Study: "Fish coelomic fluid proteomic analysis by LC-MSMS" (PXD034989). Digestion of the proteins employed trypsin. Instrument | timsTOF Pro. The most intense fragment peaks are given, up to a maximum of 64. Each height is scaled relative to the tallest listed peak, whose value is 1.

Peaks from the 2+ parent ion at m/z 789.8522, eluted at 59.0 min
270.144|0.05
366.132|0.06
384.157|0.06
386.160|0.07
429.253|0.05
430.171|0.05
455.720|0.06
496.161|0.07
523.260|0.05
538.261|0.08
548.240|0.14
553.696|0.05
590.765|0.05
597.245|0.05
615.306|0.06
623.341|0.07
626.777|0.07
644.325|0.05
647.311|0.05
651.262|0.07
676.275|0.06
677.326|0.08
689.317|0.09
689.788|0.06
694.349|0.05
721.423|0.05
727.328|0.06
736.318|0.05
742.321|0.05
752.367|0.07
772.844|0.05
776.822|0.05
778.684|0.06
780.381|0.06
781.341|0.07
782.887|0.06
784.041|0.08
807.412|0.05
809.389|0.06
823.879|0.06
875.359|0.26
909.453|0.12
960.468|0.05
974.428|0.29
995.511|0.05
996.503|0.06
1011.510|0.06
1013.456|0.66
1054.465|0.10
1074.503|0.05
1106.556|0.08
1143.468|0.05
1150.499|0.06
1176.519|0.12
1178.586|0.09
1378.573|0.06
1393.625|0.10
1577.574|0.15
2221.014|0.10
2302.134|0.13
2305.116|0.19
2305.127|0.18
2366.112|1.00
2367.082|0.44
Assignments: 623.341 [y5]; 1013.456 [y8 +C(cam)TE]; 1176.519 [y9 +Y]; 1378.573 [y11 +SD]; 689.788 [y11++]; 270.144 [b3-H2O]; 548.240 [b5-H2O]; 781.341 [precursor-NH3++]
Hits:
1. SLSDYC(cam)TEEFSIK (90%)
Molecular formula: C68H103N15O26S
Calculated monoisotopic mass: 1577.6919 Da
Precursor neutral mass: 1577.690 Da
Order not shown by the fragments: S1-L2, S3-D4, C6-E8, E9-K13